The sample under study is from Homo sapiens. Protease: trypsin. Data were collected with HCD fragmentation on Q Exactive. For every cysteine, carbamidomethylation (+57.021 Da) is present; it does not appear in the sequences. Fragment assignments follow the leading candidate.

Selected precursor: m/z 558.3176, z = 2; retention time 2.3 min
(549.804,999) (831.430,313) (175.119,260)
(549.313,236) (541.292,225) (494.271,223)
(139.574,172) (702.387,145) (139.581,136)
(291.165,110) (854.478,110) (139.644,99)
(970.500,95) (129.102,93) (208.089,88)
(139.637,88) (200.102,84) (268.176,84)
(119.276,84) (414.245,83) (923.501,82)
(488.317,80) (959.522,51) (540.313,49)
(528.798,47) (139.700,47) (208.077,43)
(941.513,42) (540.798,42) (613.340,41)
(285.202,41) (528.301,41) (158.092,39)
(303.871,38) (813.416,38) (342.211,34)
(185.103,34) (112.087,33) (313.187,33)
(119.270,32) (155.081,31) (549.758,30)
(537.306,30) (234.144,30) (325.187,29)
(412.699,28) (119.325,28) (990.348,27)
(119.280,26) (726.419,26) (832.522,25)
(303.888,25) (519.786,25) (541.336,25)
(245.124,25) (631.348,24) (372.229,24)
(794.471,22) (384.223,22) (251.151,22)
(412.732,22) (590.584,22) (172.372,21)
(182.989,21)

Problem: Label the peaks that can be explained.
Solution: y(1) +R 175.119, y(5) 631.348, y(6) +A 702.387, y(7) +E 831.430, y(8)²⁺ +R 494.271, b(2) +KR 285.202, b(3) +E 414.245, b(5) +AQ 613.340, b(6) +L 726.419, b(7) +Q 854.478, b(8) +S 941.513, y(1)-NH3 158.092, y(2)-NH3 245.124, y(7)-H2O 813.416, y(8)-NH3 970.500, b(2)-NH3 268.176, b(8)-H2O 923.501, parent-H2O²⁺ 549.313, parent-NH3²⁺ 549.804, internal AQ 200.102, internal AQL 313.187, immonium R-NH3 112.087

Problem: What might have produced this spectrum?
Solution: KREAQLQSR, secure

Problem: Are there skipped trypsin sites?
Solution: The missed-cleavage count is 2, with no cut after K1 and R2.

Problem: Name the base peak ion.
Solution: The m/z 549.804 peak is parent-NH3²⁺, meaning the whole peptide after loss of ammonia.

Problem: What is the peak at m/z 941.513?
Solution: m/z 941.513 corresponds to b(8), i.e. the first 8 residues (KREAQLQS), charge 1+.